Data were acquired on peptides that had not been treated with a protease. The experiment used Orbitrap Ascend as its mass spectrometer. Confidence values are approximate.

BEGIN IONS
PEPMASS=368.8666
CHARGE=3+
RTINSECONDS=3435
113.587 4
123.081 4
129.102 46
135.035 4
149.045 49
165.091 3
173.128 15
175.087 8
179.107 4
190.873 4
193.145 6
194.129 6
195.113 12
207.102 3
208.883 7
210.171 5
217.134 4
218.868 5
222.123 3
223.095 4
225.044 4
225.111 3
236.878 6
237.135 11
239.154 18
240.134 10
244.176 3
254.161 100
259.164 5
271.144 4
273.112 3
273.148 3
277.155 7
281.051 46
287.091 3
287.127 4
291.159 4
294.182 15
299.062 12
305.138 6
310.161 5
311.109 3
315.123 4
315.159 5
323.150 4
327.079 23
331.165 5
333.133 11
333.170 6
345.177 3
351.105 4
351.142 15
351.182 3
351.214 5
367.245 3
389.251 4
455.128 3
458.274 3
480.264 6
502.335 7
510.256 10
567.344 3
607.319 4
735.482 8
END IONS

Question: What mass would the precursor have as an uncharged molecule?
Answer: Taking the proton mass 1.00728 off the m/z and then multiplying by 3 gives 1103.578 Da.

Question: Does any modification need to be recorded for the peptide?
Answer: No, there is none to report.

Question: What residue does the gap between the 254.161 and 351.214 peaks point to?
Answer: They sit 97.053 apart, and that matches proline (P) (residue mass 97.053).

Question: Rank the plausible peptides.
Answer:
1. RPPPFSEKF (prob. 90%)

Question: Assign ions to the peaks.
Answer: 294.182 y2+; 510.256 y4+; 254.161 b2+; 351.214 b3+; 277.155 y2-NH3+; 237.135 b2-NH3+; 333.170 b6-NH3++; 345.177 internal SEK

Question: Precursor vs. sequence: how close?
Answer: Taking 368.8661 as the calculated m/z, the error equals +1.4 ppm.

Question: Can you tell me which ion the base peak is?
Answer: m/z 254.161 corresponds to b2+, i.e. the first 2 residues (RP), charge 1+.

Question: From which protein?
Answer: DmX-like protein 2 (DMXL2, Q8TDJ6), residues 884 to 892.